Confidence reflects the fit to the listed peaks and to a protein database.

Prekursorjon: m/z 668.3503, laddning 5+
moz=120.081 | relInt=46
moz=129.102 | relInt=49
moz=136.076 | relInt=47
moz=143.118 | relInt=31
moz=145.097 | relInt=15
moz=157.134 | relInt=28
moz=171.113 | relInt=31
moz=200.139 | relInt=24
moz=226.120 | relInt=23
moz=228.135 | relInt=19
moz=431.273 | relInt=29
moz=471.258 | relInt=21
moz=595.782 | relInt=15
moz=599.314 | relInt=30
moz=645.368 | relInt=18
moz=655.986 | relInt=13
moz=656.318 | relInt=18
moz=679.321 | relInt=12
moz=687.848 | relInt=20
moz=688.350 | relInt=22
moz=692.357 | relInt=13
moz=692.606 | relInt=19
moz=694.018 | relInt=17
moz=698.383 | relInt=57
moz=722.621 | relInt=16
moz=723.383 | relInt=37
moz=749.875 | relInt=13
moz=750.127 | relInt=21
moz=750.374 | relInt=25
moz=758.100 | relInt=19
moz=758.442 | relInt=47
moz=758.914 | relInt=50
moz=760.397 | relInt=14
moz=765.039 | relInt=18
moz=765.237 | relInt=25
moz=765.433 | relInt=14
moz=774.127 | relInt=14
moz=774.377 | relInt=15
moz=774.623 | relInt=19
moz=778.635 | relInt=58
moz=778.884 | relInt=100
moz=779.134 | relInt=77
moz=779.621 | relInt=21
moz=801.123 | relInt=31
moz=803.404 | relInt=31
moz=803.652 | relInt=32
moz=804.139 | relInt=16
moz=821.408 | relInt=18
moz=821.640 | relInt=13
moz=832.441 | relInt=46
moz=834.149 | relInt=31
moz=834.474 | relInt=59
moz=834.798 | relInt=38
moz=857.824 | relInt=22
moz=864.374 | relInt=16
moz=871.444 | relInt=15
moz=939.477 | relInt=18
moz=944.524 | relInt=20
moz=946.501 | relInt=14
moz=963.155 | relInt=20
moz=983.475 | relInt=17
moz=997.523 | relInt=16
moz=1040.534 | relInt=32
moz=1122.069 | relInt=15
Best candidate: NIKDQVPQTAYSTDLFAACAKQWIVDQRK, probability 99%
Elemental formula: C148H233N41O45S | Calculated monoisotopic mass: 3336.6925 Da | Precursor mass error: +6.8 ppm | Intensity explained: 32% | From protein: Sulfatase (Amuc_0451, B2UNH7) | Location: 206-234 | Neutral mass: 3336.715 Da | Stretches of unproven order: N1-I2, K3-D4, P7-A10, S12-T13, D14-L15, A18-Q22, W23-I24, V25-D26, Q27-K29
Peak annotations: 698.383 -> b6; 758.914 -> y13++; 129.102 -> y1-H2O; 136.076 -> Y immonium; 832.441 -> y14++; 120.081 -> F immonium; 723.383 -> y12++; 1040.534 -> y18++; 599.314 -> b5; 431.273 -> y3; 200.139 -> a2; 471.258 -> b4; 944.524 -> y7; 228.135 -> b2; 645.368 -> y5; 1122.069 -> y19++; 946.501 -> y16++

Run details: In terms of species, the sample is from Akkermansia muciniphila ATCC BAA-835. Recorded for this sample: strain: MucT (ATCC BAA-835); material: cells; medium: basal medium; treatment: vehicle control; time: 12 h. The digesting enzyme was trypsin. Recorded with HCD fragmentation (instrument: Orbitrap Exploris 480).